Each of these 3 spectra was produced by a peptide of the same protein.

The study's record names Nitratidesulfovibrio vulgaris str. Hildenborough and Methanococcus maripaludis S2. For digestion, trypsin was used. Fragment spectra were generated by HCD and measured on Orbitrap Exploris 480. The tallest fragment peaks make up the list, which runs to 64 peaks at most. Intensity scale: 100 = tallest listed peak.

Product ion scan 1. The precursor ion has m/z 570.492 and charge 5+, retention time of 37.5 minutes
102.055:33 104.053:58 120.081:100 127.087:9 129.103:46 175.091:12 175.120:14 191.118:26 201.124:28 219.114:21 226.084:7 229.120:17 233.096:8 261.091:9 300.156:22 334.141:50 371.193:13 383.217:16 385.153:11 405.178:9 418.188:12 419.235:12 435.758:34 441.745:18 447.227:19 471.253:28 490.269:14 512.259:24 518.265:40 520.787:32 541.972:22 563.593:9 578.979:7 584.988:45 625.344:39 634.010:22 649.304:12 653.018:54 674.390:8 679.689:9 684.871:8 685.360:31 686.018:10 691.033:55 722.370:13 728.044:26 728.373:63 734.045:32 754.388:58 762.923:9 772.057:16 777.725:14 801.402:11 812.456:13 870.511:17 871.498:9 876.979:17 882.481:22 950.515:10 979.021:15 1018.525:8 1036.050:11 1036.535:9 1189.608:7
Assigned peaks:
175.120 → y1
383.217 → y3
512.259 → y4
625.344 → y5
754.388 → y6
882.481 → y7
441.745 → y7^2
684.871 → y11^2
762.923 → y12^2
812.456 → y13^2
541.972 → y13^3
876.979 → y14^2
584.988 → y14^3
950.515 → y15^2
634.010 → y15^3
979.021 → y16^2
653.018 → y16^3
1036.050 → y17^2
691.033 → y17^3
734.045 → y18^3
777.725 → y19^3
801.402 → y20^3
219.114 → b2
334.141 → b3
447.227 → b4
518.265 → b5
649.304 → b6
191.118 → a2
490.269 → a5
201.124 → internal DL-CO
229.120 → internal DL
233.096 → internal ME-CO
261.091 → internal ME
300.156 → internal ADL
371.193 → internal ADLA
102.055 → immonium E
104.053 → immonium M
120.081 → immonium F
Best hit: FADLAMENGFEVRPEFLKELEAHR [very high]

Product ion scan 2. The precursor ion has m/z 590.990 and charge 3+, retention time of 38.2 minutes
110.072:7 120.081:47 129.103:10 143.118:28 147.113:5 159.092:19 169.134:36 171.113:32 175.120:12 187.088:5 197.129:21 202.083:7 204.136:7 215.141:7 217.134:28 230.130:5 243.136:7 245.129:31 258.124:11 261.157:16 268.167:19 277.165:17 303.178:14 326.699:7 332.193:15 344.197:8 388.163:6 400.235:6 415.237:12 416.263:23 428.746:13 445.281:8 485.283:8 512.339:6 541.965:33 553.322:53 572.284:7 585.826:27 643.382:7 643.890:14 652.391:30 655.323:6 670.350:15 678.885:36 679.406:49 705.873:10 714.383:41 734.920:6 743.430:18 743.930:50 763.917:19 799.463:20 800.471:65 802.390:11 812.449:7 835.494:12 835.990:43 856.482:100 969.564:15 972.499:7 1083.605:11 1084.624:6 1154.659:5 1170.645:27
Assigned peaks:
175.120 → y1
303.178 → y2
416.263 → y3
553.322 → y4
277.165 → y4^2
652.391 → y5
326.699 → y5^2
799.463 → y6
400.235 → y6^2
856.482 → y7
428.746 → y7^2
969.564 → y8
485.283 → y8^2
1083.605 → y9
1170.645 → y10
585.826 → y10^2
714.383 → y12^2
763.917 → y13^2
812.449 → y14^2
541.965 → y14^3
245.129 → b2
344.197 → b3
415.237 → b4
802.390 → b7
972.499 → b9
670.350 → y11-NH3^2
705.873 → y12-NH3^2
217.134 → a2
143.118 → internal VA-CO
169.134 → internal PV-CO
171.113 → internal VA
197.129 → internal PV
202.083 → internal SN
230.130 → internal AW-CO
258.124 → internal AW
268.167 → internal PVA
388.163 → internal WSN
655.323 → internal PVAWSN
110.072 → immonium H
120.081 → immonium F
159.092 → immonium W
Best hit: FPVAWSNIGFVHLQR [very high]

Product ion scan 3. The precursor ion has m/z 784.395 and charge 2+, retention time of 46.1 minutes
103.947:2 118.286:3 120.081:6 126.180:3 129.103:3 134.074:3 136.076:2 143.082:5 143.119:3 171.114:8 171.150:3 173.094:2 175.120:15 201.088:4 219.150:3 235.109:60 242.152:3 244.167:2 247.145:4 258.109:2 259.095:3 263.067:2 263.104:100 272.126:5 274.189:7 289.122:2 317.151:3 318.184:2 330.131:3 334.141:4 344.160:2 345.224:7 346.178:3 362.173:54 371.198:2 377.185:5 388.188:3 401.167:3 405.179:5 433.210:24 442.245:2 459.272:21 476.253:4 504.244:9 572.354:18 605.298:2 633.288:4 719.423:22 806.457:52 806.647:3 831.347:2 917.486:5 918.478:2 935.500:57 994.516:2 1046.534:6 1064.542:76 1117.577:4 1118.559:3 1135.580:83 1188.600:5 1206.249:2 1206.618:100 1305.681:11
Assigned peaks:
175.120 → y1
274.189 → y2
345.224 → y3
459.272 → y4
572.354 → y5
719.423 → y6
806.457 → y7
935.500 → y8
1064.542 → y9
1135.580 → y10
1206.618 → y11
1305.681 → y12
263.104 → b2
362.173 → b3
433.210 → b4
504.244 → b5
633.288 → b6
442.245 → y4-NH3
917.486 → y8-H2O
918.478 → y8-NH3
1046.534 → y9-H2O
1117.577 → y10-H2O
1118.559 → y10-NH3
1188.600 → y11-H2O
344.160 → b3-H2O
235.109 → a2
476.253 → a5
605.298 → a6
143.082 → internal AA
143.119 → internal VA-CO
171.114 → internal VA
173.094 → internal AE-CO
201.088 → internal AE
219.150 → internal FV-CO
242.152 → internal VAA
247.145 → internal FV
259.095 → internal EE
272.126 → internal AAE
318.184 → internal FVA
330.131 → internal AEE
401.167 → internal AAEE
120.081 → immonium F
Best hit: DFVAAEESFLNAVR [very high]

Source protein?
TPR domain protein (DVU_3272, Q726A1, Nitratidesulfovibrio vulgaris).

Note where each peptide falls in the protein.
DFVAAEESFLNAVR (41-54), FPVAWSNIGFVHLQR (93-107), FADLAMENGFEVRPEFLKELEAHR (184-207).

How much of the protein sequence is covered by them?
53 of the 207 residues, or 26%.